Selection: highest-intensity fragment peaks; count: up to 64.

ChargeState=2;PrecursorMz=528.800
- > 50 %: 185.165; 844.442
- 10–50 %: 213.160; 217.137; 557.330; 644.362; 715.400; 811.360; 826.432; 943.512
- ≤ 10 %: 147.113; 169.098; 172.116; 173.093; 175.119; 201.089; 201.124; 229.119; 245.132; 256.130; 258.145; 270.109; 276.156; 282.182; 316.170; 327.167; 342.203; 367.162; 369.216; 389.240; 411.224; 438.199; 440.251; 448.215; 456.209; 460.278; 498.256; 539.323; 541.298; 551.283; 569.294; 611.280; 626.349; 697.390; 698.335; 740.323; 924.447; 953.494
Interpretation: LVEASPAIEK
ID confidence: 0.99
Calculated mass: 1055.5863 Da
Bond coverage: 9 of 9
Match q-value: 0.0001
Species: Trichoplusia ni
Identified fragments:
mz,ion
844.44,y8
185.17,a2
557.33,y5
715.40,y7
213.16,b2
644.36,y6
826.43,y8-18
943.51,y9
389.24,y3
276.16,y2
411.22,internal PAIE
342.20,b3
229.12,internal VE
282.18,internal PAI
201.12,internal VE-28
258.15,y2-18
256.13,internal ASP
460.28,y4
169.10,internal PA
327.17,internal ASPA
147.11,y1
626.35,y6-18
201.09,internal EA
369.22,internal SPAI
697.39,y7-18
173.09,internal EA-28
539.32,y5-18

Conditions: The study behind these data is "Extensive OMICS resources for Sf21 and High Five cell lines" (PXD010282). Species in the dataset: Spodoptera frugiperda and Trichoplusia ni. Recorded for this sample: strain: High Five; material: cells; extract: tryptic peptides, high pH reversed-phase prefractionated; method: MaxQuant Andromeda peak list, HCD FTMS. Digestion enzyme: trypsin. These are deconvoluted peaks, so an ion of higher charge, the precursor included, can appear at its 1+ m/z.